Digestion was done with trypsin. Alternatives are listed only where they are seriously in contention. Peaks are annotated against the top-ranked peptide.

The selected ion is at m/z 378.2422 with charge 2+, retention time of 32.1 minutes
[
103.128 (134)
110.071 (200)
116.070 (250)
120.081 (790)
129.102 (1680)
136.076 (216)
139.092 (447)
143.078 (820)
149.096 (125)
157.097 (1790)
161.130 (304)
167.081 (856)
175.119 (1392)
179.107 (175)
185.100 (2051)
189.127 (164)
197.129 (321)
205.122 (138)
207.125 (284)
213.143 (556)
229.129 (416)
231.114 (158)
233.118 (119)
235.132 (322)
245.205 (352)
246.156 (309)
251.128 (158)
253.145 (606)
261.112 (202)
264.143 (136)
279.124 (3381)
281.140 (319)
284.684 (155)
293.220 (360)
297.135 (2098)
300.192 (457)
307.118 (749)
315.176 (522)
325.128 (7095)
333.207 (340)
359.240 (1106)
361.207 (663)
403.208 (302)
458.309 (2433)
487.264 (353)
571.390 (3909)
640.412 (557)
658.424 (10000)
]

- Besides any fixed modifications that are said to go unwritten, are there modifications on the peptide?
  No.

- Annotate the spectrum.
  658.424 y6; 571.390 y5; 458.309 y4; 157.097 a2; 175.119 y1; 359.240 y3; 167.081 b2-H2O; 640.412 y6-H2O; 300.192 internal SLV; 229.129 y2-NH3; 246.156 y2

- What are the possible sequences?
    PSLVLAR	0.99

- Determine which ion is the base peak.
  The peak at m/z 658.424 is the ion y6, which here means the last 6 residues (SLVLAR), charge 1+.

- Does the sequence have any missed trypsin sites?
  No.

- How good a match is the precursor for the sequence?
  Theory gives m/z 378.2423; the error is then -0.4 ppm.